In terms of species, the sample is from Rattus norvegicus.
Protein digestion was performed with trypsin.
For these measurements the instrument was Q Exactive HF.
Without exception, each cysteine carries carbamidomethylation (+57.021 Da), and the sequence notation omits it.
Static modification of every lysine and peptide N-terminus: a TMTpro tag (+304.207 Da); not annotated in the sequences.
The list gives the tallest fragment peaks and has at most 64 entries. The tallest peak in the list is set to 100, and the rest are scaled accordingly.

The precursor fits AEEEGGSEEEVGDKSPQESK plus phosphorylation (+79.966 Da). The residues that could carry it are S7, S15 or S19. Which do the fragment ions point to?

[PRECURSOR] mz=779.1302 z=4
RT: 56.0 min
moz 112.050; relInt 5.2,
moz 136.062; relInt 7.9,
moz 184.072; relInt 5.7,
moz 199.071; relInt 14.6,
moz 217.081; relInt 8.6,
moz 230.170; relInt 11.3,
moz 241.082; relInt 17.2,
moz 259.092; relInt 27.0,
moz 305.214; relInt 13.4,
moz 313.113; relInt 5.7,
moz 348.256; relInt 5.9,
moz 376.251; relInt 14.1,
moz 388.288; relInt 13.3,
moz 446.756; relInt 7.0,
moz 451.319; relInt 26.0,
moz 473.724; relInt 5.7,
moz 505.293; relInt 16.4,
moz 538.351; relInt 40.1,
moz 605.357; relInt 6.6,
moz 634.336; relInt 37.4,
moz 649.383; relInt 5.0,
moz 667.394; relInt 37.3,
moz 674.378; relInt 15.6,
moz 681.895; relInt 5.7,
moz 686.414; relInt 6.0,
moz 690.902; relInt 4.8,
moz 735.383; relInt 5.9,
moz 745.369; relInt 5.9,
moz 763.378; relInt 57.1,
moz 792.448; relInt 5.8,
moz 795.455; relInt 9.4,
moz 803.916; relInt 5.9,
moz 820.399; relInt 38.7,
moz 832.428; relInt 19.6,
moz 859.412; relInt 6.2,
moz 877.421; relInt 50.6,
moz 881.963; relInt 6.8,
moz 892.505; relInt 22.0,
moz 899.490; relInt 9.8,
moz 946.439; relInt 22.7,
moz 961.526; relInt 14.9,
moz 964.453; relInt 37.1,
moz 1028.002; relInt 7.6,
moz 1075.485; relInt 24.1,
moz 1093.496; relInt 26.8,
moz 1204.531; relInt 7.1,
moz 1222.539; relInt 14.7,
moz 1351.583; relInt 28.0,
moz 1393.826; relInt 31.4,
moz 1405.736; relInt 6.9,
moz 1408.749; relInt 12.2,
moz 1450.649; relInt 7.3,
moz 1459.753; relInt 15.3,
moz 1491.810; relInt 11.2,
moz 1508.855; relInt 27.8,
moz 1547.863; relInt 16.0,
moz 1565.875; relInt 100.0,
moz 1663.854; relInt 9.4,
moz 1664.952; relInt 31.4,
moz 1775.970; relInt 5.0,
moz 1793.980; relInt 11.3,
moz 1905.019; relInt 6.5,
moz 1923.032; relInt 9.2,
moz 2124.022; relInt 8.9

With the modification on S15 there is a fit to y2 at 538.351, y3 at 667.394 and y5 at 892.505; with it on S19 there is not. Modification at S15 explains b7 at 964.453, b8 at 1093.496 and b10 at 1351.583; modification at S7 does not. Modification site S15, peptide AEEEGGSEEEVGDKS(+79.97)PQESK.

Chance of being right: 0.99
Peak assignments:
  451.319 y1
  538.351 y2
  667.394 y3
  795.455 y4
  892.505 y5
  446.756 y5²⁺
  1491.810 y7
  803.916 y8²⁺
  1663.854 y9
  832.428 y9²⁺
  881.963 y10²⁺
  376.251 b1
  505.293 b2
  634.336 b3
  763.378 b4
  820.399 b5
  877.421 b6
  964.453 b7
  1093.496 b8
  1222.539 b9
  1351.583 b10
  1450.649 b11
  1028.002 b14²⁺
  649.383 y3-H2O
  961.526 y6-H3PO4
  1393.826 y7-H3PO4
  1508.855 y8-H3PO4
  1565.875 y9-H3PO4
  1664.952 y10-H3PO4
  1793.980 y11-H3PO4
  1923.032 y12-H3PO4
  745.369 b4-H2O
  859.412 b6-H2O
  946.439 b7-H2O
  1075.485 b8-H2O
  1204.531 b9-H2O
  2124.022 b15-H3PO4
  348.256 a1
  735.383 a4
  199.071 internal SE-H2O
  217.081 internal SE
  241.082 internal EE-H2O
  259.092 internal EE
  605.357 internal GDK
  305.214 tag ion